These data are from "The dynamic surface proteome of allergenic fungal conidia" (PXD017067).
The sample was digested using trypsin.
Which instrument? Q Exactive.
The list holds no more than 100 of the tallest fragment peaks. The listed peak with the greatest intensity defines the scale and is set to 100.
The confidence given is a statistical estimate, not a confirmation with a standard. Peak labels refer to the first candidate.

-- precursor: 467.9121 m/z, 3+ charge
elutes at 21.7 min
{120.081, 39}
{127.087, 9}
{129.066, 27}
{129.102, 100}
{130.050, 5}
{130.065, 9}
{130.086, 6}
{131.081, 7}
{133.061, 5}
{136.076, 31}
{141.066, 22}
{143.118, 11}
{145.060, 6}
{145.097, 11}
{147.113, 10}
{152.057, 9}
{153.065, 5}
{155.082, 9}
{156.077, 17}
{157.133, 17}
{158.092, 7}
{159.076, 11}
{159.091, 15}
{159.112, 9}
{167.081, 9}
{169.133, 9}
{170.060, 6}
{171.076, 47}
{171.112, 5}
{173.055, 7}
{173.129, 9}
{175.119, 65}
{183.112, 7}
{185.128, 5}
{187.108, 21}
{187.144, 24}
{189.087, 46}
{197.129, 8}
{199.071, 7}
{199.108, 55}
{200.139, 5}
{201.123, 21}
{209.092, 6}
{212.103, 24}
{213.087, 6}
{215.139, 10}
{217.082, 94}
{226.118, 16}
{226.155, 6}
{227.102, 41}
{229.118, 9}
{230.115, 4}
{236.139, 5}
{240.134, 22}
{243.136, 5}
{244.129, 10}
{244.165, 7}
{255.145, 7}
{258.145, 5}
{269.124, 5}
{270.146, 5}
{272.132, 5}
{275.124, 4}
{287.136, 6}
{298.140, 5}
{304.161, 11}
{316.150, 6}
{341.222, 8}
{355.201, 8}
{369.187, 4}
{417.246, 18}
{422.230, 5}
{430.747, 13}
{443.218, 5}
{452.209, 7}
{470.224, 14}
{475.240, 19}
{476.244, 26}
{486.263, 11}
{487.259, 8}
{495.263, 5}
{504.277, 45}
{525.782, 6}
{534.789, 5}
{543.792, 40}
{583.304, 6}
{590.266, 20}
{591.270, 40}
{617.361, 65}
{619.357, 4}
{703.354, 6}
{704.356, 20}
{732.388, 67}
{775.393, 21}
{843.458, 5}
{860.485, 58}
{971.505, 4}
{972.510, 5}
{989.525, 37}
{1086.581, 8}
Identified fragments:
| m/z | ion |
|---|---|
| 158.092 | y1-NH3 |
| 175.119 | y1 |
| 189.087 | a2 |
| 199.071 | b2-H2O |
| 217.082 | b2 |
| 244.129 | y4-NH3^2 |
| 287.136 | y2-NH3 |
| 298.140 | b3-H2O |
| 304.161 | y2 |
| 316.150 | b3 |
| 417.246 | y3 |
| 422.230 | y7-NH3^2 |
| 430.747 | y7^2 |
| 470.224 | int PEKD |
| 486.263 | y4-H2O |
| 495.263 | y8^2 |
| 504.277 | y4 |
| 534.789 | y9-H2O^2 |
| 543.792 | y9^2 |
| 617.361 | y5 |
| 732.388 | y6 |
| 843.458 | y7-NH3 |
| 860.485 | y7 |
| 989.525 | y8 |
| 1086.581 | y9 |
Assignment: TDVPEKDLSLER
Certainty: very strong
Alternatives: none found
Mass error: -0.2 ppm | Bonds covered: 10 of 11 | Measured neutral mass: 1400.714 Da | Cleavage: one end was not made by the enzyme